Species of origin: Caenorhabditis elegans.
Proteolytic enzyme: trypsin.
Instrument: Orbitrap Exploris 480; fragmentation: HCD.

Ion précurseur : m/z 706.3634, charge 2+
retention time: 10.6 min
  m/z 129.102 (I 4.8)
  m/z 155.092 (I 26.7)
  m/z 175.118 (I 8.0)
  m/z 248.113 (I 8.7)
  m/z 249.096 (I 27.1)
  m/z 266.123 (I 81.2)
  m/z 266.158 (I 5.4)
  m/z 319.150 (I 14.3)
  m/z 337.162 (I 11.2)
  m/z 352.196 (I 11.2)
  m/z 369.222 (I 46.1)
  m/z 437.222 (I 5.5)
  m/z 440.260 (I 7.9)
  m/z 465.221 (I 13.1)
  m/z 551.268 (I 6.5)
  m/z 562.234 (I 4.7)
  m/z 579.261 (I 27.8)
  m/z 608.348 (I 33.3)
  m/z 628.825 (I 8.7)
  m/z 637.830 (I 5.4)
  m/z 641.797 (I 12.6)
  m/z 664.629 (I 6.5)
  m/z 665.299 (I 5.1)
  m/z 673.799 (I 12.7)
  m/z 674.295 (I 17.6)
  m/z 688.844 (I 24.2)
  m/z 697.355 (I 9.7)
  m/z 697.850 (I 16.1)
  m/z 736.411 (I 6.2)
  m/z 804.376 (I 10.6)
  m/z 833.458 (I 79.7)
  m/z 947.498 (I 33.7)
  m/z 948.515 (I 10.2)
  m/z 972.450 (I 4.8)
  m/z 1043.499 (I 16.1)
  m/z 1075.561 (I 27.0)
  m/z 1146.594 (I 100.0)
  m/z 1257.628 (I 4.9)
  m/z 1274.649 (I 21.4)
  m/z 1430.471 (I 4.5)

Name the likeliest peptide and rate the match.
HQAQNPQPAAPPR
Match probability: 99%

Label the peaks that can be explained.
y1 175.118, b2-H2O 248.113, b2-NH3 249.096, b2 266.123, b3-H2O 319.150, b3 337.162, y3-NH3 352.196, y3 369.222, a4 437.222, y4 440.260, b4 465.221, a5 551.268, b5-NH3 562.234, b5 579.261, y6 608.348, y12++ 637.830, prec-H2O++ 697.355, prec-NH3++ 697.850, y7 736.411, b7 804.376, y8 833.458, y9 947.498, b9 972.450, b10 1043.499, y10 1075.561, y11 1146.594, y12-NH3 1257.628, y12 1274.649